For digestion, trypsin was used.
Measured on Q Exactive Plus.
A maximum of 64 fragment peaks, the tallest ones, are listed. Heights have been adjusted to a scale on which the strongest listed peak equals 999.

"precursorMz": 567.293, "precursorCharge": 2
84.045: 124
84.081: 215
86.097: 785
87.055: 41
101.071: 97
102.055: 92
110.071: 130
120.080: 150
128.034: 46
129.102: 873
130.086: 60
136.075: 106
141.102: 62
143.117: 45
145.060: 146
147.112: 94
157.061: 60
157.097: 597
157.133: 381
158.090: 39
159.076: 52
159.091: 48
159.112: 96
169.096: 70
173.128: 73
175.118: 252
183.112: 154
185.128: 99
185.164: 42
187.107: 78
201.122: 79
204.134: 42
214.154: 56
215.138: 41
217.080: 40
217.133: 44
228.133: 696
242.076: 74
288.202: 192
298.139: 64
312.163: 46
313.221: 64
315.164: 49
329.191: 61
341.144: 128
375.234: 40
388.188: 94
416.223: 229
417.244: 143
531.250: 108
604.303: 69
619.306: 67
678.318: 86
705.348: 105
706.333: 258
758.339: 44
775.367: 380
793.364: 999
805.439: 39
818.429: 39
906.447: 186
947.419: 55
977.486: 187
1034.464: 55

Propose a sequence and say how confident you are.
* GVAISSSDEIR (confidence 99%)

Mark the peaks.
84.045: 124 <immonium E-H2O>
84.081: 215 <unknown>
86.097: 785 <immonium L/I>
87.055: 41 <unknown>
101.071: 97 <unknown>
102.055: 92 <immonium E>
110.071: 130 <unknown>
120.080: 150 <unknown>
128.034: 46 <unknown>
129.102: 873 <a2>
130.086: 60 <unknown>
136.075: 106 <unknown>
141.102: 62 <unknown>
143.117: 45 <unknown>
145.060: 146 <unknown>
147.112: 94 <unknown>
157.061: 60 <unknown>
157.097: 597 <b2>
157.133: 381 <int AI-CO>
158.090: 39 <y1-NH3>
159.076: 52 <unknown>
159.091: 48 <unknown>
159.112: 96 <unknown>
169.096: 70 <unknown>
173.128: 73 <int IS-CO>
175.118: 252 <y1>
183.112: 154 <int IS-H2O>
185.128: 99 <int AI>
185.164: 42 <unknown>
187.107: 78 <unknown>
201.122: 79 <int IS>
204.134: 42 <unknown>
214.154: 56 <unknown>
215.138: 41 <unknown>
217.080: 40 <unknown>
217.133: 44 <unknown>
228.133: 696 <b3>
242.076: 74 <unknown>
288.202: 192 <y2>
298.139: 64 <unknown>
312.163: 46 <unknown>
313.221: 64 <unknown>
315.164: 49 <unknown>
329.191: 61 <unknown>
341.144: 128 <unknown>
375.234: 40 <unknown>
388.188: 94 <unknown>
416.223: 229 <unknown>
417.244: 143 <y3>
531.250: 108 <unknown>
604.303: 69 <unknown>
619.306: 67 <y5>
678.318: 86 <unknown>
705.348: 105 <unknown>
706.333: 258 <y6>
758.339: 44 <unknown>
775.367: 380 <unknown>
793.364: 999 <y7>
805.439: 39 <unknown>
818.429: 39 <unknown>
906.447: 186 <y8>
947.419: 55 <unknown>
977.486: 187 <y9>
1034.464: 55 <unknown>

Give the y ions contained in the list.
y1, y2, y3, y5, y6, y7, y8 and y9.

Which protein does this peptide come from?
Ubiquitin carboxyl-terminal hydrolase (PTTT1_LOCUS23676, A0A8J9S9I4), residues 135 to 145.

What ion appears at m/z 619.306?
Ion: y5. m/z: 619.306. Corresponds to the last 5 residues (SDEIR), charge 1+.

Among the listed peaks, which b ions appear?
b2 and b3.